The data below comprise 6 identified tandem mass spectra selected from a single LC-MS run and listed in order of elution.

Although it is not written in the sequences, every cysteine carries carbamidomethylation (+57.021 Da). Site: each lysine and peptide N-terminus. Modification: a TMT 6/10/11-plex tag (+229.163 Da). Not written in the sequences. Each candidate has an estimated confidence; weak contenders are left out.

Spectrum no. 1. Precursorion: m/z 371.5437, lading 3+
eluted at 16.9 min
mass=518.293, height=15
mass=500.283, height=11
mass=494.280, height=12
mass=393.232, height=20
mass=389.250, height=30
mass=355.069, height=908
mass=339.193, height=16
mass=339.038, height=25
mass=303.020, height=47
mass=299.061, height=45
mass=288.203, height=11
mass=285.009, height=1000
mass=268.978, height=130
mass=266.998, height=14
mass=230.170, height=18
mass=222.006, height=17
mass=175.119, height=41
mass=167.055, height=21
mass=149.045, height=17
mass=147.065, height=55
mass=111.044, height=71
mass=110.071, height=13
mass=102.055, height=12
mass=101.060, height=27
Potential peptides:
1. YTTETIR (highly likely)
Calculated mass: 1111.6076 Da | Bonds covered: 6 of 6
Interpreted peaks: 175.119 y_1, 389.250 y_3, 393.232 b_1, 230.170 tag ion, 518.293 y_4, 494.280 b_2, 102.055 imm(E), 500.283 y_4-H2O, 288.203 y_2

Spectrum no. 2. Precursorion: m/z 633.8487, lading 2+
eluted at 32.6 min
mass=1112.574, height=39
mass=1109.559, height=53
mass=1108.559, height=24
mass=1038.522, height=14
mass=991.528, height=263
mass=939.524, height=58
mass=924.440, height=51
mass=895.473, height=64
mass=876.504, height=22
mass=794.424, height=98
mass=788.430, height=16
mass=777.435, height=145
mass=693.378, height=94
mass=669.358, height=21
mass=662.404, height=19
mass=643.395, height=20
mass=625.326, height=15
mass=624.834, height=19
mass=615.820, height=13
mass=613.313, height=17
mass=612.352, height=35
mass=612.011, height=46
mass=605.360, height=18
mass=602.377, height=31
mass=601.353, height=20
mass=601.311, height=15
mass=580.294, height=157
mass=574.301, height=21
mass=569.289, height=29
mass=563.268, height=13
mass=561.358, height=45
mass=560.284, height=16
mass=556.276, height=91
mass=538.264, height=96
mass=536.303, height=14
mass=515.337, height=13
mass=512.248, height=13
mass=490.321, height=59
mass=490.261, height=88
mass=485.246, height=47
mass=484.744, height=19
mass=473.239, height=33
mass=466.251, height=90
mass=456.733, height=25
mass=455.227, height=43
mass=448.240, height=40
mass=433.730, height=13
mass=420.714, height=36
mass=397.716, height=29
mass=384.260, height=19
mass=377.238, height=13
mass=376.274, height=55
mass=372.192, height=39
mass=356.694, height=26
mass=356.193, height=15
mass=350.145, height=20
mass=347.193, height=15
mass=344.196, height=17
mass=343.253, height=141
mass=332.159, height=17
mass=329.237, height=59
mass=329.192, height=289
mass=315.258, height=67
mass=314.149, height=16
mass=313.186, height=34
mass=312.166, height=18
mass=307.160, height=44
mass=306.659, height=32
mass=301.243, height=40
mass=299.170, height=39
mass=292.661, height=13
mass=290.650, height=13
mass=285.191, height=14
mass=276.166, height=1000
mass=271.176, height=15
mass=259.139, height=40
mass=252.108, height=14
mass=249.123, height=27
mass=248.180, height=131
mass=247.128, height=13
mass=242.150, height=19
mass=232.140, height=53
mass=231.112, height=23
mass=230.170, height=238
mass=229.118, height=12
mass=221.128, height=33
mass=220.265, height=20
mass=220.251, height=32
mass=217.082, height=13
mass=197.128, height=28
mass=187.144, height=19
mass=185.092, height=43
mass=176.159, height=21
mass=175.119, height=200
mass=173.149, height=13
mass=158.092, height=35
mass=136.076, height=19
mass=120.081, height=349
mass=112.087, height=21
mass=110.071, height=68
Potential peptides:
1. IFATDVDTR (almost certain)
Calculated mass: 1265.6819 Da | Bonds covered: 8 of 8
Interpreted peaks: 276.166 y_2, 120.081 imm(F), 991.528 b_7, 230.170 tag ion, 175.119 y_1, 777.435 b_5, 343.253 b_1, 490.261 y_4, 315.258 a_1, 490.321 b_2, 924.440 y_8, 561.358 b_3, 259.139 y_2-NH3, 158.092 y_1-NH3, 473.239 y_4-NH3, 876.504 b_6, 112.087 imm(R-NH3), 662.404 b_4, 217.082 int(TD)

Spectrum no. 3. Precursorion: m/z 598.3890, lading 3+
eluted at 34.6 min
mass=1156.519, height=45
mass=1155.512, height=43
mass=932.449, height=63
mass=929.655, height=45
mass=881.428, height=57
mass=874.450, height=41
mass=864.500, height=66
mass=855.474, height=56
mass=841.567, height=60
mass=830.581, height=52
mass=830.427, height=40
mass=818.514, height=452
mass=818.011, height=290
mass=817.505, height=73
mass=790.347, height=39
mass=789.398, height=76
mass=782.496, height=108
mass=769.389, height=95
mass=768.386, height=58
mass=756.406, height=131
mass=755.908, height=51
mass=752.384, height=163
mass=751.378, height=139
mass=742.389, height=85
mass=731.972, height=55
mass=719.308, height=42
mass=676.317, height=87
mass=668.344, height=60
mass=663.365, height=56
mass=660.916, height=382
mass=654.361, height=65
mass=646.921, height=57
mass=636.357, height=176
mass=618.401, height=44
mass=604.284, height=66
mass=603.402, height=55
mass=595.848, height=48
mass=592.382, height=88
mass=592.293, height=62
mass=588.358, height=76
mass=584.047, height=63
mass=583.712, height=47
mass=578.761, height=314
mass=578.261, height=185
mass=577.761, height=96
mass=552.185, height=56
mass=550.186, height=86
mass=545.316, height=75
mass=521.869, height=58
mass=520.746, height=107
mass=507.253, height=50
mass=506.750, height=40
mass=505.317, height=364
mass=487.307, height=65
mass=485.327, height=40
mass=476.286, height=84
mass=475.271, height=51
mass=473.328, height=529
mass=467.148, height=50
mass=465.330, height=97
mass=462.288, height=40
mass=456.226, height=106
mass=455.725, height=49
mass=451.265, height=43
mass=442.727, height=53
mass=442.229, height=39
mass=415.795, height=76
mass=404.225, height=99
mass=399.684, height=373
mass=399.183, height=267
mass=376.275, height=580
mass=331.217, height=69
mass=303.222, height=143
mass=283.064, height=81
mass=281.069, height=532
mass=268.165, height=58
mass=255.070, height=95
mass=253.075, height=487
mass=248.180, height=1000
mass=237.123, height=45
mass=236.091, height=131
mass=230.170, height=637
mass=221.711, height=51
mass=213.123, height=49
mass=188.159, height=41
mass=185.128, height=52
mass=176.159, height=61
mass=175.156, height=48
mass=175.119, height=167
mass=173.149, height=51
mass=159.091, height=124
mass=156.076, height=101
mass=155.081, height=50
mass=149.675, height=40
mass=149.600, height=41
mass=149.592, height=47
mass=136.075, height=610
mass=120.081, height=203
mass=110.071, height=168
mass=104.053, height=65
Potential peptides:
1. TGSIYIVKPK (almost certain)
Calculated mass: 1792.1431 Da | Bonds covered: 8 of 9
Interpreted peaks: 230.170 tag ion, 136.075 imm(Y), 376.275 y_1, 473.328 y_2, 660.916 b_8++, 303.222 a_1, 465.330 y_4++, 592.382 precursor-H2O+++, 588.358 b_4, 415.795 y_3++, 331.217 b_1, 864.500 b_6, 521.869 y_5++, 603.402 y_6++, 731.972 y_9++, 830.581 y_3, 475.271 b_3, 929.655 y_4

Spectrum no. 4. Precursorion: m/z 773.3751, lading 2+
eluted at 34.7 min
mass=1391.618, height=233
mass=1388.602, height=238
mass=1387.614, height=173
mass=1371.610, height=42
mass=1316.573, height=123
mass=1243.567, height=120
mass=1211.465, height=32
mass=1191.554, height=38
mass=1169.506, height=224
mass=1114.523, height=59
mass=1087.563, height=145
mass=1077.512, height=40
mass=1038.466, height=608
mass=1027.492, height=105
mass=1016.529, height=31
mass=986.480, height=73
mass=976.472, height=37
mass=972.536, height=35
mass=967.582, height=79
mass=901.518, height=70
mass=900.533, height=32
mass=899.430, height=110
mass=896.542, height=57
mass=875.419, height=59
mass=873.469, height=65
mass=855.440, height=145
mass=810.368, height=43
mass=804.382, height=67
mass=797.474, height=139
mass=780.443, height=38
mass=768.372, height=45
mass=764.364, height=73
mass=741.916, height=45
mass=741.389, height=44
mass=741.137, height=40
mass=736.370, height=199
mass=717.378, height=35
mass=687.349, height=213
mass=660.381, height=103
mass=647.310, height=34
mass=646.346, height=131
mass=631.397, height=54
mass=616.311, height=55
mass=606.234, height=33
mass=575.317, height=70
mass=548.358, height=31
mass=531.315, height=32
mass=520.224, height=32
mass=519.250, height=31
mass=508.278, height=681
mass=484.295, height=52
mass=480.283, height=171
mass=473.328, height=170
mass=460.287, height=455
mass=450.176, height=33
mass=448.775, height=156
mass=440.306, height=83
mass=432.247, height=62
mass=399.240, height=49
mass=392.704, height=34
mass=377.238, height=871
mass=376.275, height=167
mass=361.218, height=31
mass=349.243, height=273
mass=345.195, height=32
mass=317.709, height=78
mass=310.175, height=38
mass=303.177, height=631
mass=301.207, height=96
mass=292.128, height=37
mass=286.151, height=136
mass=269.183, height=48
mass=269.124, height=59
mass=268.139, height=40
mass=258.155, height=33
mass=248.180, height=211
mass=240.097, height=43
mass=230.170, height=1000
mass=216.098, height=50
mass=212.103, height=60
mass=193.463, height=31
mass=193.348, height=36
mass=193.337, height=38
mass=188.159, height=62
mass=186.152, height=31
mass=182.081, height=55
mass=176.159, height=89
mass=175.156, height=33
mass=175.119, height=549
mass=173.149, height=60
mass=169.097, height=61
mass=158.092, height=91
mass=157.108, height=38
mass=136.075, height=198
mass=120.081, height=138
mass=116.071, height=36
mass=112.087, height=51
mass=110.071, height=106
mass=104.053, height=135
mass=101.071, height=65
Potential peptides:
1. FMPMYQSEQR (almost certain)
Calculated mass: 1544.7319 Da | Bonds covered: 8 of 9
Interpreted peaks: 230.170 tag ion, 377.238 b_1, 508.278 b_2, 303.177 y_2, 1038.466 y_8, 175.119 y_1, 349.243 a_1, 1169.506 y_9, 736.370 b_4, 136.075 imm(Y), 480.283 a_2, 120.081 imm(F), 286.151 y_2-NH3, 104.053 imm(M), 1243.567 b_8, 899.430 b_5, 1027.492 b_6, 158.092 y_1-NH3, 764.364 precursor-H2O++, 101.071 imm(Q), 1114.523 b_7, 112.087 imm(R-NH3), 216.098 int(QS), 810.368 y_6, 157.108 y_1-H2O, 292.128 int(YQ), 647.310 y_5, 520.224 int(PMYQ), 519.250 y_4

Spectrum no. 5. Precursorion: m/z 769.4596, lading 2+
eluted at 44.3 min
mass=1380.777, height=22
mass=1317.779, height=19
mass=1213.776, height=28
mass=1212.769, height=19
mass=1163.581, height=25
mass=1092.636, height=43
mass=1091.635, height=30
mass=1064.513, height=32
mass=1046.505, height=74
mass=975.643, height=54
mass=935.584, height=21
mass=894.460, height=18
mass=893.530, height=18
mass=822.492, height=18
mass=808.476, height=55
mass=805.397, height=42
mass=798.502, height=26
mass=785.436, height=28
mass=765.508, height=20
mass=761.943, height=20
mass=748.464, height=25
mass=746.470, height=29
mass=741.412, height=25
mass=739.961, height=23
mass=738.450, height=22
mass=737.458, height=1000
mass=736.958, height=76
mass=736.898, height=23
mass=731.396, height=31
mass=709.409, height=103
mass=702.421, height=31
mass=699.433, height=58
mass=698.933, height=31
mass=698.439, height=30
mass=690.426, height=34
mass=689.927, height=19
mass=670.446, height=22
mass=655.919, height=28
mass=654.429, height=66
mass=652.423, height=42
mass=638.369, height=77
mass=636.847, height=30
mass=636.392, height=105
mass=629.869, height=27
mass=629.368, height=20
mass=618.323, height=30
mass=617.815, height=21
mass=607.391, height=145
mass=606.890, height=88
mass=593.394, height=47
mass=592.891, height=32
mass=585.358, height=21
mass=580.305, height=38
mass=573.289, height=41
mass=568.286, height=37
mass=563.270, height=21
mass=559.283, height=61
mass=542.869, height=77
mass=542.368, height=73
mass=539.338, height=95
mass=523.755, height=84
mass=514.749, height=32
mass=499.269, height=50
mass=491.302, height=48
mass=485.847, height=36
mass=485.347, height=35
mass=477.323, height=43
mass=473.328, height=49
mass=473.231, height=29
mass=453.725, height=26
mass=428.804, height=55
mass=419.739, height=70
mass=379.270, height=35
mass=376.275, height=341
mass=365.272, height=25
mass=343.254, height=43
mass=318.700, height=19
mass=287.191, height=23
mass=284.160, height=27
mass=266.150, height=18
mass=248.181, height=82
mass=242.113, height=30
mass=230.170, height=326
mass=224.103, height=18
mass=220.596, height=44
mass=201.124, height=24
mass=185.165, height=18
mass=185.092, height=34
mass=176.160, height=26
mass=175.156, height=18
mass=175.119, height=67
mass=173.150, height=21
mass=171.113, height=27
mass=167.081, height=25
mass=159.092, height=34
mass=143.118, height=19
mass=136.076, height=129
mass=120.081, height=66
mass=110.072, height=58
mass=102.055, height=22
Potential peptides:
1. GM(+15.99)EPLLIYK (highly likely)
Calculated mass: 1536.8991 Da | Bonds covered: 6 of 8
Interpreted peaks: 737.458 precursor-CH4SO++, 376.275 y_1, 230.170 tag ion, 136.076 imm(Y), 539.338 y_2, 975.643 y_6, 499.269 b_3-CH4SO, 652.423 y_3, 287.191 b_1, 102.055 imm(E), 563.270 b_3, 765.508 y_4, 822.492 b_6-CH4SO
Likely co-fragmented peptide: KGIVLNEPSVVAFDK, charge 3, m/z 768.47; its peaks: 491.302 y_2, 638.369 y_3, 709.409 y_4, 808.476 y_5, 1091.635 y_8, 1212.769 b_7

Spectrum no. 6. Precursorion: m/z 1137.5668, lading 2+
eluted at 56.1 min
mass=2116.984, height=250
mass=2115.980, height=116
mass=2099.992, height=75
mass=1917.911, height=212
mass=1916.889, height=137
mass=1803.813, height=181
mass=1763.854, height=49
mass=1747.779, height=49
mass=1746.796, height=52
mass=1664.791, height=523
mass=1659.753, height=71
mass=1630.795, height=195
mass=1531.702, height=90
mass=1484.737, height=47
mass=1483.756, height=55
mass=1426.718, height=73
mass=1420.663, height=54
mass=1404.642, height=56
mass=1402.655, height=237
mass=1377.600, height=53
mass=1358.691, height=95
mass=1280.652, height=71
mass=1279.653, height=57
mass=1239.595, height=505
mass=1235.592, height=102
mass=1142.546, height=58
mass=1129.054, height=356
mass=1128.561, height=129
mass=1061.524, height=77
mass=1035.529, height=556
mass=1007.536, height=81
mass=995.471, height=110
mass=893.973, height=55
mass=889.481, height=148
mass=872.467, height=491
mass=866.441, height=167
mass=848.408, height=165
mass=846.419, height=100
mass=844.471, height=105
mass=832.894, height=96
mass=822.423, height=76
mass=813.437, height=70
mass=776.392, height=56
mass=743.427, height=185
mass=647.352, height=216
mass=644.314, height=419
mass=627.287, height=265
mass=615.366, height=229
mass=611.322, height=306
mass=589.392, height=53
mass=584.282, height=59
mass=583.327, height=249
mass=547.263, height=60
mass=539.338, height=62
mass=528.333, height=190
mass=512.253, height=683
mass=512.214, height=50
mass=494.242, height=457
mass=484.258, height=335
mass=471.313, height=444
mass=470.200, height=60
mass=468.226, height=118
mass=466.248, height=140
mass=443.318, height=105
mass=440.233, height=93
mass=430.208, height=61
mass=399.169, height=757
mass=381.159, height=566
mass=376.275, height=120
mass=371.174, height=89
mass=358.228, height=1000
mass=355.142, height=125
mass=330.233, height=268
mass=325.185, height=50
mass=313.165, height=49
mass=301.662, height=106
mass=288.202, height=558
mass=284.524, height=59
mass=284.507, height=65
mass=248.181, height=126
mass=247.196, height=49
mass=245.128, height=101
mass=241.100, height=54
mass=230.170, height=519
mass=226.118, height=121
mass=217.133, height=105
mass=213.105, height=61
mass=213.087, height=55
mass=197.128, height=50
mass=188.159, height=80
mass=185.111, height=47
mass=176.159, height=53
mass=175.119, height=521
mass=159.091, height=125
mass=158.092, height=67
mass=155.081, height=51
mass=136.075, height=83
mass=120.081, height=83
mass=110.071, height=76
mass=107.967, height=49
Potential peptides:
1. QLGSQEYPFFGFPGWER (almost certain)
Calculated mass: 2273.1108 Da | Bonds covered: 14 of 16
Interpreted peaks: 358.228 b_1, 1035.529 b_7, 175.119 y_1, 230.170 tag ion, 1239.595 y_10, 872.467 b_6, 471.313 b_2, 644.314 y_5, 1129.054 precursor-NH3++, 330.233 a_1, 627.287 y_5-NH3, 1402.655 y_11, 615.366 b_4, 1630.795 b_12, 528.333 b_3, 743.427 b_5, 1803.813 y_15, 848.408 y_7, 1916.889 y_16, 1128.561 precursor-H2O++, 159.091 imm(W), 995.471 y_8, 844.471 a_6, 217.133 int(PF-CO), 443.318 a_2, 245.128 int(PF), 1531.702 y_12, 120.081 imm(F), 136.075 imm(Y), 1007.536 a_7, 2099.992 b_16, 1426.718 b_10, 1280.652 b_9 13C, 1659.753 y_13, 158.092 y_1-NH3, 547.263 y_4, 470.200 int(PGWE), 1142.546 y_9, 1279.653 b_9, 1483.756 b_11, 1746.796 y_14, 155.081 int(PG)

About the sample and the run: Biological source: Oceanidesulfovibrio marinus. Cells lysed by sonication in 8 M urea; reduced, alkylated, trypsin digested; TMT labelled, pooled; high-pH reverse-phase fractionation; nanoLC-MS/MS on Q Exactive Plus, NSI positive mode, data-dependent acquisition. Sample conditions: run type: fraction series; strain: CS1; material: cells. Proteins were subjected to digestion with trypsin. Instrument and fragmentation method: Q Exactive Plus, HCD.